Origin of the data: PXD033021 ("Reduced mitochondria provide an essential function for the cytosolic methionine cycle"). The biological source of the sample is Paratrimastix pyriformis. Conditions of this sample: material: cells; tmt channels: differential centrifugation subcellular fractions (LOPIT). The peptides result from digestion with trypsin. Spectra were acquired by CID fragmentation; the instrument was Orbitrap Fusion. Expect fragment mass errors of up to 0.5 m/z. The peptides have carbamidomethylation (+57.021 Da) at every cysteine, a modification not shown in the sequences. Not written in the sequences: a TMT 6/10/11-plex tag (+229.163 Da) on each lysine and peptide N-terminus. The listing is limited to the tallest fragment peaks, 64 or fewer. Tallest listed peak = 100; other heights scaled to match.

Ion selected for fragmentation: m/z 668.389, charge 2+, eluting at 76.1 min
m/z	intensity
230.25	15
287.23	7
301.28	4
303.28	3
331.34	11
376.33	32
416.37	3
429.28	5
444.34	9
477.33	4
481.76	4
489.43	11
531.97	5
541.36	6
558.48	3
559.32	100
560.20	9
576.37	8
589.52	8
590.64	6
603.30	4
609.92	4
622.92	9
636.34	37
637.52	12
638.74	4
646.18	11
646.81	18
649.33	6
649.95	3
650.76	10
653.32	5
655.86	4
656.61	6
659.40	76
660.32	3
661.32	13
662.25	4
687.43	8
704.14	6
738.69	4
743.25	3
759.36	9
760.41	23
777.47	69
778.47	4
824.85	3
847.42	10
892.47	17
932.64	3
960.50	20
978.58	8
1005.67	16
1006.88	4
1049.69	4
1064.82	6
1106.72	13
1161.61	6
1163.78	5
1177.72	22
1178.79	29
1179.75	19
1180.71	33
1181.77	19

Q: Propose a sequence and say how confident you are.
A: TLDQCLK
Confidence: 0.99

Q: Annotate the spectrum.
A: a1 = 303.28; b1 = 331.34; y1 = 376.33; a2 = 416.37; b2 = 444.34; y2 = 489.43; b3-H2O = 541.36; b3 = 559.32; b3 iso1 = 560.20; y3 = 649.33; precursor-H2O^2 = 659.40; b4 = 687.43; y4-NH3 = 760.41; y4 = 777.47; y4 iso1 = 778.47; b5 = 847.42; y5 = 892.47; b6 = 960.50; y6 = 1005.67